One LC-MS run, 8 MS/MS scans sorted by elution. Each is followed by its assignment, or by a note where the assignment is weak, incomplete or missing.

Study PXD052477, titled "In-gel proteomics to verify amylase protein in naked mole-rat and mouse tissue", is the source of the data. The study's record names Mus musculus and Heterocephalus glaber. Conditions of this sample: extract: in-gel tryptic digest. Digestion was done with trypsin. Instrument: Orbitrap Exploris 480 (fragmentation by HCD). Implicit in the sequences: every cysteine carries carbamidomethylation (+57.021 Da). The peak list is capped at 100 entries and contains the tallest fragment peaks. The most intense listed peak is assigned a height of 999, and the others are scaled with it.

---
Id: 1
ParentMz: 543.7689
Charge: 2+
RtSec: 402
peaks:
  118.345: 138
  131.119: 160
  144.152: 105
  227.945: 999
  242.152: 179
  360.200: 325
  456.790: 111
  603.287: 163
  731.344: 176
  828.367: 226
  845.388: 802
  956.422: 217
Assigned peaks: 360.200 (y3), 603.287 (y5), 731.344 (y6), 845.388 (y7), 242.152 (b2), 828.367 (y7-NH3), 956.422 (y8-NH3)
Sequence: LQNQQN(deam)GQR (0.90); or LQNQQ(deam)NGQR (0.05)
These differ only in where the modification sits.
Modified residues: deamidation on N6
Intensity explained: 58%

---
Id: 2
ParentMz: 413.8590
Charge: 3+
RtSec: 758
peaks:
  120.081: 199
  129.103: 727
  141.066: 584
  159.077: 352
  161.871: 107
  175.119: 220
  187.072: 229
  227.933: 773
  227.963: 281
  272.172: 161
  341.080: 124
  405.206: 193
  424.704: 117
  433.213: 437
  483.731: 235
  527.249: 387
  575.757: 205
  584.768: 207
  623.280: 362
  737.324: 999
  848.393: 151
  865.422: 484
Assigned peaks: 175.119 (y1), 405.206 (y3), 623.280 (y4), 737.324 (y5), 865.422 (y6), 433.213 (y6++), 483.731 (y7++), 527.249 (y8++), 584.768 (y9++), 187.072 (b2), 848.393 (y6-NH3), 424.704 (y6-NH3++), 575.757 (y9-H2O++), 159.077 (a2)
Sequence: ADSTKNW(diox)TER (0.90)
Modified residues: dioxidation on W7
Intensity explained: 61%

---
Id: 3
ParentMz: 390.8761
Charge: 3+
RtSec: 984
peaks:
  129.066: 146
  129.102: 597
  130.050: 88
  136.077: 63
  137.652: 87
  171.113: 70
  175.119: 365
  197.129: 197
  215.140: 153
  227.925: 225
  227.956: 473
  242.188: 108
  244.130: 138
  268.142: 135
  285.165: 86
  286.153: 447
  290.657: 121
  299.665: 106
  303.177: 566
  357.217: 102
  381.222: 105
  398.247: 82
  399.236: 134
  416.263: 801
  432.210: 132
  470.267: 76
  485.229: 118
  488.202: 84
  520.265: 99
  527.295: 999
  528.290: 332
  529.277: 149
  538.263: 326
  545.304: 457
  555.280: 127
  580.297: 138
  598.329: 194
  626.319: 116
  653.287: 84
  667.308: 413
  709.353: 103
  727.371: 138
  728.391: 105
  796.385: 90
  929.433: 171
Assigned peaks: 175.119 (y1), 303.177 (y2), 416.263 (y3), 545.304 (y4), 727.371 (y6), 929.433 (y8), 529.277 (y9++), 242.188 (b2), 357.217 (b3), 555.280 (b5), 626.319 (b6), 286.153 (y2-NH3), 399.236 (y3-NH3), 527.295 (y4-H2O), 598.329 (y5-H2O), 299.665 (y5-H2O++), 709.353 (y6-H2O), 796.385 (y7-H2O), 520.265 (y9-H2O++), 244.130 (KD internal)
Sequence: LKDSE(-h2o)AELQR (0.40); or LKDSEAE(-h2o)LQR (0.20); or LKDS(-h2o)EAELQR (0.15); or anything else (0.25)
These differ only in where the modification sits.

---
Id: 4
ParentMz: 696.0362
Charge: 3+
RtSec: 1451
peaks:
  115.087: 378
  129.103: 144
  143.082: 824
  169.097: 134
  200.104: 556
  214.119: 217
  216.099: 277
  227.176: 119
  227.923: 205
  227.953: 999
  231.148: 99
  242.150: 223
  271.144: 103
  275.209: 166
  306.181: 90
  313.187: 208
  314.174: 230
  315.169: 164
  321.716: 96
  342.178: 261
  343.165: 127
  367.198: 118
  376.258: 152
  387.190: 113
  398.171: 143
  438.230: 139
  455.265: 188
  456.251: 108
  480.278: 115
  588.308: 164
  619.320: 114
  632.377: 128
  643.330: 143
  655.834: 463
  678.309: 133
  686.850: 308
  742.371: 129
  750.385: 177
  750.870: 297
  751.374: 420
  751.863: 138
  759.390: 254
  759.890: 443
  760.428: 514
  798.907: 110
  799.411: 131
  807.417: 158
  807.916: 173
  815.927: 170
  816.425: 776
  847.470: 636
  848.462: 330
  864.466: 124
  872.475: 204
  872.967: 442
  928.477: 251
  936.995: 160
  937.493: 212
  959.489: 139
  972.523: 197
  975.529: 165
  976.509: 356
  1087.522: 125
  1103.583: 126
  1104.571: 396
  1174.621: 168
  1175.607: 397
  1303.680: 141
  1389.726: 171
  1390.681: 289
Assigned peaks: 275.209 (y2), 376.258 (y3), 632.377 (y5), 760.428 (y7), 847.470 (y8), 976.509 (y9), 1104.571 (y10), 1175.607 (y11), 588.308 (y11++), 1303.680 (y12), 759.890 (y14++), 816.425 (y15++), 872.967 (y16++), 936.995 (y17++), 972.523 (y18++), 143.082 (b2), 214.119 (b3), 342.178 (b4), 455.265 (b5), 129.103 (y1-H2O), 959.489 (y9-NH3), 643.330 (y12-H2O++), 686.850 (y13-H2O++), 750.870 (y14-H2O++), 751.374 (y14-NH3++), 807.417 (y15-H2O++), 807.916 (y15-NH3++), 928.477 (y17-NH3++), 115.087 (a2), 200.104 (AQ internal), 216.099 (QS internal), 227.176 (LL internal), 242.150 (QL internal), 271.144 (AAQ internal), 313.187 (AQL internal), 937.493 (y17++ M+1)
Sequence: AAAQLLQSQAQQ(deam)SGAQQTKK (0.60); or AAAQLLQSQAQ(deam)QSGAQQTKK (0.35)
These differ only in where the modification sits.

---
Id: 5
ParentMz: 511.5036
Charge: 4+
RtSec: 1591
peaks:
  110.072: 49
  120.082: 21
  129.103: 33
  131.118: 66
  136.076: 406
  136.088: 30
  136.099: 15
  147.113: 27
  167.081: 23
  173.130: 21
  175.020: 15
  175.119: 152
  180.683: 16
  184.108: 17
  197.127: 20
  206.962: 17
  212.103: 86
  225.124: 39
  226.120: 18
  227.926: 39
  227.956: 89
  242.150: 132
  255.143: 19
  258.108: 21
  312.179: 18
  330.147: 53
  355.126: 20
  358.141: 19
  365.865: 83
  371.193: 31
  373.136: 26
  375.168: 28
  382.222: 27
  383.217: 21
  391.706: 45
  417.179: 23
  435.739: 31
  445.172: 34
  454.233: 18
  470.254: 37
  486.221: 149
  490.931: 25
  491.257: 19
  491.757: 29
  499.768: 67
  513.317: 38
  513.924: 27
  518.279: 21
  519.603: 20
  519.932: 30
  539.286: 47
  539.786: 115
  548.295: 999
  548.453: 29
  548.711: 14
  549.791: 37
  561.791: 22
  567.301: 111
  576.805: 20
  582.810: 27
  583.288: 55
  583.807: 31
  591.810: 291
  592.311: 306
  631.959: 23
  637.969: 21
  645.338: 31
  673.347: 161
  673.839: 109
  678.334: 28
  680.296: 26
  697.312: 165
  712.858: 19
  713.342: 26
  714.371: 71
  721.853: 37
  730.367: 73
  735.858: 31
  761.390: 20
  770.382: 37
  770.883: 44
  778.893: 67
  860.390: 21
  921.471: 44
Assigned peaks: 175.119 (y1), 312.179 (y2), 383.217 (y3), 470.254 (y4), 567.301 (y5), 714.371 (y6), 435.739 (y7++), 499.768 (y8++), 548.295 (y9++), 365.865 (y9+++), 591.810 (y10++), 673.347 (y11++), 730.367 (y12++), 778.893 (y13++), 519.603 (y13+++), 242.150 (b2), 371.193 (b3), 486.221 (b4), 697.312 (b6), 860.390 (b7), 491.257 (y8-NH3++), 539.286 (y9-H2O++), 539.786 (y9-NH3++), 582.810 (y10-H2O++), 721.853 (y12-NH3++), 770.382 (y13-NH3++), 225.124 (b2-NH3), 680.296 (b6-NH3), 184.108 (PN-CO internal), 212.103 (PN internal), 226.120 (PQ internal), 258.108 (QE internal), 355.126 (QED-H2O internal), 373.136 (QED internal), 375.168 (PNY internal), 382.222 (PQR internal), 110.072 (imm. H), 120.082 (imm. F), 136.076 (imm. Y), 491.757 (y8-NH3++ M+1), 592.311 (y10++ M+1), 770.883 (y13-NH3++ M+1)
Sequence: LQEDPNYSPQRFPSAHR isolated at M+1 (0.99)
Modified residues: none
Intensity explained: 76%

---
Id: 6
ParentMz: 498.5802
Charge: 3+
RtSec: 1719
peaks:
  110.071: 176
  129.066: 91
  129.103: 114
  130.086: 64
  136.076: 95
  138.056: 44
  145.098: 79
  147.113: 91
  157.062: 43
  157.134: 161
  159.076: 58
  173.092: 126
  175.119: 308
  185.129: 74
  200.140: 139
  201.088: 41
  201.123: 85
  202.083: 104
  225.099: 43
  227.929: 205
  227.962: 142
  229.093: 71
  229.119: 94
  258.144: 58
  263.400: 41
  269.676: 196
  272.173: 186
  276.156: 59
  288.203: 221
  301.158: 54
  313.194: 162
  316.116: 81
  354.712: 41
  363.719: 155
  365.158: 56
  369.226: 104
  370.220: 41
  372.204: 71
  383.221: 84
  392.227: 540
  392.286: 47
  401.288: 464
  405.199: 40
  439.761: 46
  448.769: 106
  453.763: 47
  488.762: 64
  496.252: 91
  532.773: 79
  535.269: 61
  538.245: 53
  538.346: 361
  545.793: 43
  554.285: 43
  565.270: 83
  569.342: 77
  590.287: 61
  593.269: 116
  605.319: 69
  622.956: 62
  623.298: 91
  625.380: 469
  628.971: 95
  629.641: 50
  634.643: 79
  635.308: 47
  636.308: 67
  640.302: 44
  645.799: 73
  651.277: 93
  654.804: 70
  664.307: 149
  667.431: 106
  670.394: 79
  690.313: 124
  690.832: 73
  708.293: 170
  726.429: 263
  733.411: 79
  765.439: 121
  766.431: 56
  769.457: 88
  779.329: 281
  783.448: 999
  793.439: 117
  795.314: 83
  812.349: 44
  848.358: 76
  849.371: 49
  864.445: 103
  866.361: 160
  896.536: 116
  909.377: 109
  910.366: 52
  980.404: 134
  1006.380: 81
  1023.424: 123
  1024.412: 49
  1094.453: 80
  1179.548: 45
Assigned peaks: 147.113 (y1), 276.156 (y2), 405.199 (y3), 605.319 (y5), 733.411 (y6), 864.445 (y7), 532.773 (y9++), 1179.548 (y10), 590.287 (y10++), 654.804 (y11++), 690.313 (y12++), 185.129 (b2), 129.103 (y1-H2O), 130.086 (y1-NH3), 258.144 (y2-H2O), 645.799 (y11-H2O++), 157.134 (a2)
Sequence: LAEDAEMKSLEEK isolated at M+1 (0.90)
Modified residues: none
Intensity explained: 12%

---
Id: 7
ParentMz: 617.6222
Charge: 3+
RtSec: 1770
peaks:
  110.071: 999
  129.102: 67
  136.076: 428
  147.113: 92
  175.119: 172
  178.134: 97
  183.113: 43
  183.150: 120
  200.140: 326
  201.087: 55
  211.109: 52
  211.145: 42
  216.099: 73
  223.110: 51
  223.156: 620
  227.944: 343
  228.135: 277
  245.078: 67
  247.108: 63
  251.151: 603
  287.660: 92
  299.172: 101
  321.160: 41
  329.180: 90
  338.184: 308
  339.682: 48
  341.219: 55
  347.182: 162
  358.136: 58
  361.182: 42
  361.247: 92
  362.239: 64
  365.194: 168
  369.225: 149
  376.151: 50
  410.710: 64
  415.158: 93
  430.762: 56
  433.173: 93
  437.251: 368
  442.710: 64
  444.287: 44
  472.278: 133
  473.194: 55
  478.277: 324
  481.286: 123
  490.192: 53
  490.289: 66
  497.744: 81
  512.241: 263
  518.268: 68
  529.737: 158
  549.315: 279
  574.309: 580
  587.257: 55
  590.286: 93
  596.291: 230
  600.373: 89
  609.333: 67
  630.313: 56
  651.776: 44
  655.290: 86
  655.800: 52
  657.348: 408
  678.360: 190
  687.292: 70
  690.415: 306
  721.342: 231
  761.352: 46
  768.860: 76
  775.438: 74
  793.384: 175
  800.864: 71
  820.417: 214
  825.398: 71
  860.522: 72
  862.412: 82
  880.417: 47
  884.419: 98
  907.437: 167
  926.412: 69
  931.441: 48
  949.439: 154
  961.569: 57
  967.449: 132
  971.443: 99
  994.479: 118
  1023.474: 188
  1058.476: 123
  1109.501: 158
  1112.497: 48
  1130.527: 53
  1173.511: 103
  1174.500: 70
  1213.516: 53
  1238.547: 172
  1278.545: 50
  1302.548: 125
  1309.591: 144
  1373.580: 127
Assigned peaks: 175.119 (y1), 338.184 (y2), 437.251 (y3), 574.309 (y4), 287.660 (y4++), 721.342 (y5), 361.182 (y5++), 884.419 (y6), 442.710 (y6++), 971.443 (y7), 1058.476 (y8), 529.737 (y8++), 1173.511 (y9), 587.257 (y9++), 1302.548 (y10), 651.776 (y10++), 1373.580 (y11), 687.292 (y11++), 800.864 (y13++), 251.151 (b2), 365.194 (b3), 478.277 (b4), 549.315 (b5), 678.360 (b6), 339.682 (b6++), 793.384 (b7), 880.417 (b8), 967.449 (b9), 1130.527 (b10), 321.160 (y2-NH3), 657.348 (y5-CH4SO), 329.180 (y5-CH4SO++), 820.417 (y6-CH4SO), 410.710 (y6-CH4SO++), 994.479 (y8-CH4SO), 497.744 (y8-CH4SO++), 1109.501 (y9-CH4SO), 1238.547 (y10-CH4SO), 1309.591 (y11-CH4SO), 655.290 (y11-CH4SO++), 768.860 (y13-CH4SO++), 347.182 (b3-H2O), 862.412 (b8-H2O), 949.439 (b9-H2O), 1112.497 (b10-H2O), 223.156 (a2), 596.291 (p-CH4SO+++), 200.140 (LN-CO internal), 201.087 (AE internal), 228.135 (LN internal), 245.078 (EN(deam) internal), 299.172 (NLA internal), 341.219 (LNL internal), 110.071 (imm. H), 136.076 (imm. Y)
Sequence: HLNLAEN(deam)SSYM(ox)HVYR (0.99)
Modified residues: deamidation on N7 and oxidation on M11
Intensity explained: 71%

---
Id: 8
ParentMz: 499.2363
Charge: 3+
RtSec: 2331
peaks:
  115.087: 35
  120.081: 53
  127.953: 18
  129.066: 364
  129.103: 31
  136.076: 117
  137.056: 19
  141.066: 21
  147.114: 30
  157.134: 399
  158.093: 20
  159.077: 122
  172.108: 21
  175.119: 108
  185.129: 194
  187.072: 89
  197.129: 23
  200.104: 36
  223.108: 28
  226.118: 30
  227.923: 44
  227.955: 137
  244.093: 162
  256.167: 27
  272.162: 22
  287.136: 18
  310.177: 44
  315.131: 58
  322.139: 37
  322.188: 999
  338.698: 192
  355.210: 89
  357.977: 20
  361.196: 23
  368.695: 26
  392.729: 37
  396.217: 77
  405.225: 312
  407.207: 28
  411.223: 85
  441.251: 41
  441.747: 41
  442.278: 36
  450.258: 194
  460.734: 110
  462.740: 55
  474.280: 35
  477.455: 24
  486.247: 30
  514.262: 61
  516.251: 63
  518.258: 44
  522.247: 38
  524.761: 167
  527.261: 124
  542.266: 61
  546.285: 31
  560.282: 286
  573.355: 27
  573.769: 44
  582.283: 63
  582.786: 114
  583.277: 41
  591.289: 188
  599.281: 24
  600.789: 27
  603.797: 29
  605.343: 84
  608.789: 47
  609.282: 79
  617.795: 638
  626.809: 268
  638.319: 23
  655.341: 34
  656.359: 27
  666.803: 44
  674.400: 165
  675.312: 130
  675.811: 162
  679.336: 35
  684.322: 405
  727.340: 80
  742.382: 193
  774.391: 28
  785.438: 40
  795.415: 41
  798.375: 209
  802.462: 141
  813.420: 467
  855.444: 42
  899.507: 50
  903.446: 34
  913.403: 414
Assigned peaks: 175.119 (y1), 322.188 (y2), 405.225 (y5++), 462.740 (y6++), 527.261 (y7++), 591.289 (y8++), 626.809 (y9++), 684.322 (y10++), 129.066 (b2), 244.093 (b3), 315.131 (b4), 158.093 (y1-NH3), 522.247 (y3-H2O), 679.336 (y4-NH3), 518.258 (y7-H2O++), 582.283 (y8-H2O++), 675.312 (y10-H2O++), 675.811 (y10-NH3++), 287.136 (a4), 159.077 (AD-CO internal), 172.108 (AQ-CO internal), 187.072 (AD internal), 200.104 (AQ internal), 514.262 (EDLR internal), 120.081 (imm. F)
Sequence: GADAQEDLRW(diox)FR (0.90)
Modified residues: dioxidation on W10
Intensity explained: 39%